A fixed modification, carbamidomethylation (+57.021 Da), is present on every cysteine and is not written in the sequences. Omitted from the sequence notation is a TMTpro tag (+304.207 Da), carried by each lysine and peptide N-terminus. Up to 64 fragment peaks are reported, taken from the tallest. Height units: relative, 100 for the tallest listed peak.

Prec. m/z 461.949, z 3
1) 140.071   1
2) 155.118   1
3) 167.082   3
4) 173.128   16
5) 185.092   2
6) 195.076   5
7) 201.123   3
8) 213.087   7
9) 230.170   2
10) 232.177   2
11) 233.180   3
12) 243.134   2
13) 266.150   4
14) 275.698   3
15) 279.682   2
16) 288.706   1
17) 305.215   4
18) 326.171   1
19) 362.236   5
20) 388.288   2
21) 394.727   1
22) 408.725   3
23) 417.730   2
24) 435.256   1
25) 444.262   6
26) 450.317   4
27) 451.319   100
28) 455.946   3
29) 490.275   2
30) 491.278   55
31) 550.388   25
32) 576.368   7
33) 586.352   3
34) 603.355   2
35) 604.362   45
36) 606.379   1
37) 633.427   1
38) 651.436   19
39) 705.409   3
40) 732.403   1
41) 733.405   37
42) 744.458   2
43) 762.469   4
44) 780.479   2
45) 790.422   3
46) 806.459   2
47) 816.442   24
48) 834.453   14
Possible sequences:
- GEIETVK (99%)
PTMs: only the fixed ones | Formula: C49[13C]14H108N10[15N]4O19 | Bond coverage: 6 of 6 | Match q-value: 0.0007 | Protein's organism: Mus musculus | Neutral mass: 1382.825 Da | Residues the ladder does not order: none
Labelled peaks:
* 451.319 = y1
* 491.278 = b2
* 604.362 = b3
* 733.405 = b4
* 550.388 = y2
* 816.442 = b5-H2O
* 651.436 = y3
* 173.128 = int(TV-CO)
* 834.453 = b5
* 576.368 = a3
* 362.236 = b1
* 762.469 = y4-H2O
* 305.215 = intact tag
* 275.698 = y2²⁺
* 705.409 = a4
* 201.123 = int(TV)
* 455.946 = prec-H2O³⁺
* 586.352 = b3-H2O
* 780.479 = y4
* 806.459 = a5
* 243.134 = int(EI)
* 633.427 = y3-H2O

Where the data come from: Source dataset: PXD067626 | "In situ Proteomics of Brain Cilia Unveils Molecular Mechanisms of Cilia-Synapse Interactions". The sample was taken from Mus musculus. Sample conditions: extract: streptavidin-enriched biotinylated proteins; fraction: fraction 4. Enzymatic digestion was performed using trypsin. Which fragmentation method? HCD.